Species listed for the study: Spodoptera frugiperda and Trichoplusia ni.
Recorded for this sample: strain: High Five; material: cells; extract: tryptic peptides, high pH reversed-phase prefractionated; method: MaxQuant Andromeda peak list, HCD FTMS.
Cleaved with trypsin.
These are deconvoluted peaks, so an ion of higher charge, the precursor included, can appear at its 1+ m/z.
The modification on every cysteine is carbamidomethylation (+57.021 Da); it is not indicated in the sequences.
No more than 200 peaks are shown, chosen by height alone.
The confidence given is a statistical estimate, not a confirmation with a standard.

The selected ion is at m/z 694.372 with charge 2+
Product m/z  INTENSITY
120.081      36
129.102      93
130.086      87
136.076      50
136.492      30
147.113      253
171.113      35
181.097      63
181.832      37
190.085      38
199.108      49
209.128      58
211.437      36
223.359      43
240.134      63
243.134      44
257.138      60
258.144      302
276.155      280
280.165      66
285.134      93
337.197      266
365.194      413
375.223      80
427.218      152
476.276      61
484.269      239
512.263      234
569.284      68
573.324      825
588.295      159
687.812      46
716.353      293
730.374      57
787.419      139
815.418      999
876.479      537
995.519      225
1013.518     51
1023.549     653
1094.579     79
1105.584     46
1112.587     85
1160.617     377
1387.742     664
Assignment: GGIHFGFVPTVEK 70% / GGLHFGFVPTVEK 30%
Explained peaks, taking the likeliest candidate: 120.081 [imm. F] | 129.102 [y1-H2O] | 130.086 [y1-NH3] | 147.113 [y1] | 171.113 [int. GI] | 181.097 [int. PT-H2O] | 199.108 [int. PT] | 257.138 [int. HF-CO] | 258.144 [y2-H2O] | 276.155 [y2] | 285.134 [int. HF] | 337.197 [a4] | 365.194 [b4] | 375.223 [y3] | 427.218 [int. PTVE] | 476.276 [y4] | 484.269 [a5] | 512.263 [b5] | 569.284 [b6] | 573.324 [y5] | 716.353 [b7] | 815.418 [b8] | 876.479 [y8] | 995.519 [b10-H2O] | 1013.518 [b10] | 1023.549 [y9] | 1094.579 [b11-H2O] | 1112.587 [b11] | 1160.617 [y10] | 1387.742 [p]